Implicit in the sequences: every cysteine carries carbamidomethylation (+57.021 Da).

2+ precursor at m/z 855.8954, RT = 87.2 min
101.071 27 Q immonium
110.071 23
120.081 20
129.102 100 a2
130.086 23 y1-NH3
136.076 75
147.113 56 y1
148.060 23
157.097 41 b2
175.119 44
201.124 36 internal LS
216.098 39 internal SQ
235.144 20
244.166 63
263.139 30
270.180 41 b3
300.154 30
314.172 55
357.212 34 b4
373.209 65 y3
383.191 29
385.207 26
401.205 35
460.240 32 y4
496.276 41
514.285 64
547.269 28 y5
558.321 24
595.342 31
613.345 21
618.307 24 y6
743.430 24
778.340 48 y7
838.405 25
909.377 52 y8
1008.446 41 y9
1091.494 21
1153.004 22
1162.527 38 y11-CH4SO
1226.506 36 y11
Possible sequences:
#1 GVLSQAM(ox)VMCASSPEK 0.99
Molecular formula: C69H119N19O25S3
Precursor mass error: -1.4 ppm
Protein match: Aminoacyl tRNA synthase complex-interacting multifunctional protein 1 (AIMP1, Q12904)
Location: 220-235
Species: Homo sapiens
Order taken from the database: G1-V2, A6-M7, P14-E15

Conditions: organism=Homo sapiens. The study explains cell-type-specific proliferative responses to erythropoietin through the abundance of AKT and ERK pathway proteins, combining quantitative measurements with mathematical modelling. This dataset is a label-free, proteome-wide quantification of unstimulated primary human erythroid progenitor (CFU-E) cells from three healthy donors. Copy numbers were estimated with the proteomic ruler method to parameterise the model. Conditions of this sample: strain: primary erythroid progenitor (CFU-E) cells; material: whole cell lysate; clinical group: healthy donor; treatment: unstimulated, growth factor deprived; method: label-free LC-MS/MS, Q Exactive. The digest was prepared with trypsin. The experiment used HCD for fragmentation.